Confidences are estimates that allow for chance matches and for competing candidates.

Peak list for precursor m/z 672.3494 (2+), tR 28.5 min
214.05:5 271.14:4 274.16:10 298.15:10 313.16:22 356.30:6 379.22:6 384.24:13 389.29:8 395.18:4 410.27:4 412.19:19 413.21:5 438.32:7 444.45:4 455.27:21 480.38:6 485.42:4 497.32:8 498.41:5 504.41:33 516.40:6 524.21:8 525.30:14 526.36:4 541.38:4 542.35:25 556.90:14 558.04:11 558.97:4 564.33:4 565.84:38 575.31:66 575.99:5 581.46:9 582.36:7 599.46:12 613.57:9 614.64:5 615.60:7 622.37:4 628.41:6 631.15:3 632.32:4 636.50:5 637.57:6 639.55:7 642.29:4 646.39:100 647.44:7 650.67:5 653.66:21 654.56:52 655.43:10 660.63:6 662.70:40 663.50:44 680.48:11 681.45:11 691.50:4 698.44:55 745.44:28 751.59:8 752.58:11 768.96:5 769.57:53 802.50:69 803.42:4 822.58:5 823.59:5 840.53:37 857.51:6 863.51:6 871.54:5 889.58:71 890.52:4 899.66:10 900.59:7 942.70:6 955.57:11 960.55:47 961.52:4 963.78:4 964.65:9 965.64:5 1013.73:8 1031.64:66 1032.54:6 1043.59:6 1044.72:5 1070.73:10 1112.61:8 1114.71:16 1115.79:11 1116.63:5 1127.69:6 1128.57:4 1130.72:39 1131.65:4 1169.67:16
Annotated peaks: 646.39 (y6+), 889.58 (y9+), 802.50 (y8+), 575.31 (y5+), 1031.64 (y11+), 698.44 (b8+), 769.57 (b9+), 960.55 (y10+), 663.50 (precursor-H2O++), 1130.72 (y12+), 565.84 (y12++), 840.53 (b10+), 504.41 (y4+), 745.44 (y7+), 542.35 (b6+), 313.16 (b3+), 455.27 (b5+), 1169.67 (b13+), 556.90 (y12-H2O++), 525.30 (b6-NH3+), 384.24 (b4+), 599.46 (b7+), 955.57 (b11+), 681.45 (b8-NH3+), 680.48 (b8-H2O+), 1070.73 (b12+), 274.16 (y2+), 581.46 (b7-H2O+), 1112.61 (y12-H2O+), 389.29 (y3+), 438.32 (b5-NH3+), 647.44 (y6+ iso1), 1032.54 (y11+ iso1), 356.30 (a4+), 628.41 (y6-H2O+), 823.59 (b10-NH3+), 822.58 (b10-H2O+), 871.54 (y9-H2O+), 1131.65 (y12+ iso1), 890.52 (y9+ iso1), 526.36 (b6-NH3+ iso1), 803.42 (y8+ iso1), 961.52 (y10+ iso1)
Suggested sequence: NVVAASGVAADDVR, confident, 99%
PTMs: none
Calculated monoisotopic mass: 1342.6841 Da
Mass error: +0.1 ppm
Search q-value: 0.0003
Observed mass: 1342.684 Da
Residues the ladder does not order: N1-V2

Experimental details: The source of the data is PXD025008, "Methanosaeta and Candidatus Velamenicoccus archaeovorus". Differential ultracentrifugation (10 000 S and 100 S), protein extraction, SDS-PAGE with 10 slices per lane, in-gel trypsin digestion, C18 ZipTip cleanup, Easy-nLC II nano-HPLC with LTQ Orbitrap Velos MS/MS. Recorded for this sample: run type: fraction series; organism: Methanosaeta and Candidatus Velamenicoccus archaeovorus (enrichment culture); material: cells; medium: methanogenic medium with limonene as carbon source; fraction: gel slice 10. Proteolysis was carried out with trypsin. Instrument = LTQ Orbitrap Velos; fragmentation = CID. Fragment m/z values are accurate only to about 0.5.